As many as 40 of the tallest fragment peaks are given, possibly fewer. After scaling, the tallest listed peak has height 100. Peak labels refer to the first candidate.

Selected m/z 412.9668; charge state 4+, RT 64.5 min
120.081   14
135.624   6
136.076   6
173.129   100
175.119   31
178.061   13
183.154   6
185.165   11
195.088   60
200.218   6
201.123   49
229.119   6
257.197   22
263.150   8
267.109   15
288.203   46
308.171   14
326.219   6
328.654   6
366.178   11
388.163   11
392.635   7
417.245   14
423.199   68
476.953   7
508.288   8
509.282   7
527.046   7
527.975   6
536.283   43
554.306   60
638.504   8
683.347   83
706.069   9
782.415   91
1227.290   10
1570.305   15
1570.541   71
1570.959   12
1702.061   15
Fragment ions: y1 at 175.119, y2 at 288.203, y3 at 417.245, y4 at 554.306, y5 at 683.347, y6 at 782.415, b2 at 195.088, b3 at 308.171, b4 at 423.199, b5 at 536.283, a5 at 508.288, int(SI-CO) at 173.129, int(SI) at 201.123, int(LD) at 229.119, int(EH) at 267.109, int(HLD) at 366.178
Possible sequences:
1. GHLDLMSIVEHEIR (prob. 99%)
Modifications: none
Molecular formula: C71H117N21O22S
Precursor error: -1.3 ppm
Matched intensity: 71%
Neutral mass: 1647.838 Da
Residues whose order the peaks leave open: G1-H2, M6-I8

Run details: Source species: Schistosoma mansoni. The sample: material: esophageal fragment; time: adult, 45 days after mouse infection. Digested with trypsin.